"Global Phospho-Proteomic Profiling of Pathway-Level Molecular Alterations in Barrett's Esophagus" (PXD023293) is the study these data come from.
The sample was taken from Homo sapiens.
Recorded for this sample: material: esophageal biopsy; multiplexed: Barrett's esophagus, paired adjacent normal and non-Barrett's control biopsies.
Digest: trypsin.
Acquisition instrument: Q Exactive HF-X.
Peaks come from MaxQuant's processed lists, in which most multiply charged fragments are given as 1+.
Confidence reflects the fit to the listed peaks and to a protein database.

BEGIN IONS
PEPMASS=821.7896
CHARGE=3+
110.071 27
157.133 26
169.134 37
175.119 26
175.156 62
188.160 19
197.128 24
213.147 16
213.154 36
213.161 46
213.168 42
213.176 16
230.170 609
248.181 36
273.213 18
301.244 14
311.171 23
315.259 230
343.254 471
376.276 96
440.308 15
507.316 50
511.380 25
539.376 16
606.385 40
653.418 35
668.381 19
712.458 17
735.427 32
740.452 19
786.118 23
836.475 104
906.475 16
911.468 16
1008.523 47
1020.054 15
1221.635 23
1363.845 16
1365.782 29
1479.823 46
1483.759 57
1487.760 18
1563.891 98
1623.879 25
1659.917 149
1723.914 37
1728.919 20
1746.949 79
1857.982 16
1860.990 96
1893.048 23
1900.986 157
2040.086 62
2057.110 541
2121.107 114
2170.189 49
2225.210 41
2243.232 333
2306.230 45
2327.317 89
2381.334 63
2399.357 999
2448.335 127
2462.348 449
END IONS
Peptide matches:
1) (+229.16)-LPVNSPM(+15.99)NK(+229.16)GDTEVMK(+229.16), moderate, 65%
2) (+229.16)-LPVNSP(+15.99)MNK(+229.16)GDTEVMK(+229.16), very weak, 35%
Organism: Homo sapiens; Measured neutral mass: 2462.347 Da
Labelled peaks (best match):
  230.170 tag ion
  311.171 int PVN
  315.259 a1
  343.254 b1
  376.276 y1
  440.308 b2
  507.316 y2
  511.380 a3
  539.376 b3
  606.385 y3
  653.418 b4
  712.458 a5
  735.427 y4
  740.452 b5
  836.475 y5
  1008.523 y7
  1365.782 y8
  1479.823 y9
  1563.891 b11-CH4SO
  1659.917 y11-CH4SO
  1723.914 y11
  1746.949 y12-CH4SO
  1857.982 b13
  1860.990 y13-CH4SO
  1893.048 b14-CH4SO
  2057.110 y15-CH4SO
  2121.107 y15